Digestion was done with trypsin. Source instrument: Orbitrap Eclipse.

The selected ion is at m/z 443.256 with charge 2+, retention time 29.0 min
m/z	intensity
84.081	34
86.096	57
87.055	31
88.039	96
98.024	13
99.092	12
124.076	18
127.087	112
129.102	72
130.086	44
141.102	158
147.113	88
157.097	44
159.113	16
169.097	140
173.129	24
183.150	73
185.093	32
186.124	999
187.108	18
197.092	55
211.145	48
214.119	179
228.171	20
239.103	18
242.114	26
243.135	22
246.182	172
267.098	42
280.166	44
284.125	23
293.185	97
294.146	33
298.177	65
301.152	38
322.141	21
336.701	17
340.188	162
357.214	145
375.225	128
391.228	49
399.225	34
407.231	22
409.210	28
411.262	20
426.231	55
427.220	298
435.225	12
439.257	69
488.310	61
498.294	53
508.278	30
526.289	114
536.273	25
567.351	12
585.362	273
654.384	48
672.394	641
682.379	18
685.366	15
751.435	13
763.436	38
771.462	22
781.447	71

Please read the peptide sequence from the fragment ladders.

At charge 2+, a precursor m/z of 443.256 gives a neutral mass of 884.497 Da.

y fragments, read from the C-terminus, starting with one water and one proton (19.018):
y1 147.113: +128.095 = K
y2 246.182: +99.069 = V
y3 375.225: +129.043 = E
y4 488.310: +113.085 = L/I
y5 585.362: +97.052 = P
y6 672.394: +87.032 = S
y7 771.462: +99.068 = V
Gap between the last y ion and the whole peptide (MH+): 114.04 = N

b series read N-terminus first; origin at a proton (1.007):
b2 214.119: +213.112 = a mass that would fit G + R, or N + V
b3 301.152: +87.033 = S

For the matched peptide, NVSPIEVK, the calculated mass is 884.497 Da. Note that the steps do not separate L from I.

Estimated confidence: 0.99
Matched peaks:
m/z 84.081: immonium K-NH3
m/z 86.096: immonium L/I
m/z 87.055: a1+
m/z 129.102: y1-H2O+
m/z 130.086: y1-NH3+
m/z 147.113: y1+
m/z 157.097: int. SP-CO
m/z 159.113: int. VS-CO
m/z 169.097: int. VS-H2O
m/z 183.150: int. PI-CO
m/z 185.093: int. SP
m/z 186.124: a2+
m/z 187.108: int. VS
m/z 197.092: b2-NH3+
m/z 211.145: int. PI
m/z 214.119: b2+
m/z 228.171: y2-H2O+
m/z 243.135: int. IE
m/z 246.182: y2+
m/z 280.166: int. SPI-H2O
m/z 284.125: b3-NH3+
m/z 293.185: y5++
m/z 298.177: int. SPI
m/z 301.152: b3+
m/z 336.701: y6++
m/z 340.188: int. PIE
m/z 357.214: y3-H2O+
m/z 375.225: y3+
m/z 427.220: int. SPIE
m/z 439.257: int. PIEV
m/z 488.310: y4+
m/z 567.351: y5-H2O+
m/z 585.362: y5+
m/z 654.384: y6-H2O+
m/z 672.394: y6+
m/z 771.462: y7+